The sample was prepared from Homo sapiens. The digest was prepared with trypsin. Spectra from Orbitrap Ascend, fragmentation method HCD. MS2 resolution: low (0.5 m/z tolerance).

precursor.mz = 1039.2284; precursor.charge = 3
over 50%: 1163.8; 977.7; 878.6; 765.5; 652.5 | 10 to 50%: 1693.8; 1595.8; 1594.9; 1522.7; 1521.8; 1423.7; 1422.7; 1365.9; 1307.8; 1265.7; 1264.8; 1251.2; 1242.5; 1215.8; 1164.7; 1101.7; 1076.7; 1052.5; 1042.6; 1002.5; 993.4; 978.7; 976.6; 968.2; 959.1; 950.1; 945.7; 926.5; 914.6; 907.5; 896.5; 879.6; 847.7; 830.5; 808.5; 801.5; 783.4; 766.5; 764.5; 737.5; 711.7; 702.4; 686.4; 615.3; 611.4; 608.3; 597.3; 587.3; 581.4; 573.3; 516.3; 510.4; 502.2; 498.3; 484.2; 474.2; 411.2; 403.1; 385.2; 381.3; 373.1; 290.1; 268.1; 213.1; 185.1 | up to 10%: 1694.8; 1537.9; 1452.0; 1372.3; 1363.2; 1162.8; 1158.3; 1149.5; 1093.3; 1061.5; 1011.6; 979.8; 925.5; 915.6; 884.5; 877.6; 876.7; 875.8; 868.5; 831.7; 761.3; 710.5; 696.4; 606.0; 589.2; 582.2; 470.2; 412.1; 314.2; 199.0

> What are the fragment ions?
ion	m/z
y2 +LK(+8)	268.1
y3 +L	381.3
y4 +E	510.4
y5 +A	581.4
y6 +A	652.5
y7 +I	765.5
y8 +I	878.6
y9 +V	977.7
y10 +V	1076.7
y11 +S	1163.8
y12 +T	1264.8
y13 +T	1365.9
y15 +DG	1537.9
y16 +G	1594.9
y21²⁺	1101.7
y22²⁺ +L	1158.3
y23²⁺ +D	1215.8
y24²⁺ +A	1251.2
y25²⁺ +L	1307.8
y26²⁺ +E	1372.3
b2 +VL	213.1
b3 +C(cam)	373.1
b4 +E	502.2
b5 +L	615.3
b6 +A	686.4
b7 +D	801.5
b8 +L	914.6
b9 +Q	1042.6
b12 +DK(+8)E	1422.7
b13 +V	1521.8
b15 +GD	1693.8
b17²⁺ +GT	926.5
b4-H2O	484.2
b5-H2O	597.3
b8-H2O	896.5
b19-H2O²⁺	1011.6
a2	185.1
y17²⁺ or b15²⁺	847.7
y5+i	582.2
y7+i	766.5
y8+i	879.6
b8+i	915.6
y9+i	978.7
y11+i	1164.7
y12+i	1265.7
b12+i	1423.7
b13+i	1522.7
y16+i	1595.8
b15+i	1694.8

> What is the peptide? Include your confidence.
VLC(cam)ELADLQDK(+8)EVGDGTTSVVIIAAELLK(+8), near certain, 99%

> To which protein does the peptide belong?
T-complex protein 1 subunit alpha (TCP1, P17987), residues 74 to 102.

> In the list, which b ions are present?
b2, b3, b4, b5, b6, b7, b8, b9, b12, b13, b15 and b17.